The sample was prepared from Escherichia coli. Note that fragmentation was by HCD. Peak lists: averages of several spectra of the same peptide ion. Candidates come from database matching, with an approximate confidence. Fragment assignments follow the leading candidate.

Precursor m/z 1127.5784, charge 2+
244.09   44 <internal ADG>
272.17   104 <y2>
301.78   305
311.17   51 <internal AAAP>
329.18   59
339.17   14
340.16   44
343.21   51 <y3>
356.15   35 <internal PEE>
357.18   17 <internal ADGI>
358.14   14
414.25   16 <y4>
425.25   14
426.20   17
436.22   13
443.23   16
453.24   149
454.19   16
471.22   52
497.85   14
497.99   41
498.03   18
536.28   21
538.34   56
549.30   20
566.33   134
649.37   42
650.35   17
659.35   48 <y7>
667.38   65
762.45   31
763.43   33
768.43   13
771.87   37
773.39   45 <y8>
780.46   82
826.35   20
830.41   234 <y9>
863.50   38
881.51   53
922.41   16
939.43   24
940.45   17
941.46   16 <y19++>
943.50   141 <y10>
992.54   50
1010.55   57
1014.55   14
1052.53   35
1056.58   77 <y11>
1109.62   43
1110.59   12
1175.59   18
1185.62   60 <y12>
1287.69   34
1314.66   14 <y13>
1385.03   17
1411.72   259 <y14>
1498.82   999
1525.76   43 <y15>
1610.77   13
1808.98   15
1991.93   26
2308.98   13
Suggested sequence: LMKADGINPEELLGNSSAAAPR
Match probability: 0.99
Molecular formula: C95H160N28O33S; Theoretical neutral mass: 2253.1423 Da; Matched intensity: 31%; Protein: DNA-binding protein StpA (stpA, P0ACG1); Order not shown by the fragments: L1-K3, A4-I7, S16-A18, P21-R22